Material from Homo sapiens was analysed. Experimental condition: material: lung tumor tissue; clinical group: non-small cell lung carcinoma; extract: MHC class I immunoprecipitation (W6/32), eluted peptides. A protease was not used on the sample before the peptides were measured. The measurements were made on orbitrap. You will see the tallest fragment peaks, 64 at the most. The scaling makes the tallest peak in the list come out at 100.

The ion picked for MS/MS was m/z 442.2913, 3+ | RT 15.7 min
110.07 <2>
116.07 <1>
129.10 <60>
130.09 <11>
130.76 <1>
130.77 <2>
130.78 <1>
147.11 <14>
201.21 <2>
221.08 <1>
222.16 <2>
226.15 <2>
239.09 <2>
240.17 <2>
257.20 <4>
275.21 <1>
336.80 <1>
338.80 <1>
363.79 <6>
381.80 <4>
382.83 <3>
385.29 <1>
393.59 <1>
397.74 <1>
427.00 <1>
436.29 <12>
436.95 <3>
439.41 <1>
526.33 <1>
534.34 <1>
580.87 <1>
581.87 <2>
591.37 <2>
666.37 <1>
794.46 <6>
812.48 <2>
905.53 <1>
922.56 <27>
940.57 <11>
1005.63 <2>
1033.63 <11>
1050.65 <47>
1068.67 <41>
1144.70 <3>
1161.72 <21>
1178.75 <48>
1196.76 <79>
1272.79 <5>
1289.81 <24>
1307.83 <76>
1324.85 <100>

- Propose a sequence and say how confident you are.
  KKKKRFSFKK, probability 0.90; else KKKKKRFSFK, probability 0.05
More than one sequence is compatible with the scan.

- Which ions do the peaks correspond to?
  1324.85: parent, 1196.76: y9, 129.10: b2++, 1178.75: b9, 1050.65: b8, 1068.67: y8, 922.56: y7-H2O, 1161.72: b9-NH3, 147.11: y1, 436.29: parent-H2O+++, 130.09: y1-NH3, 940.57: y7, 1033.63: b8-NH3, 794.46: y6-H2O, 257.20: b2, 812.48: y6, 240.17: b2-NH3, 275.21: y2, 580.87: b9-H2O++, 397.74: y6-H2O++, 385.29: b3

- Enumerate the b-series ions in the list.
  b2, b3, b8 and b9.

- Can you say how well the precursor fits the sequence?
  Taking 442.2907 as the calculated m/z, the error equals +1.3 ppm.

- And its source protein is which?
  Myristoylated alanine-rich C-kinase substrate (MARCKS, P29966), residues 153 to 162.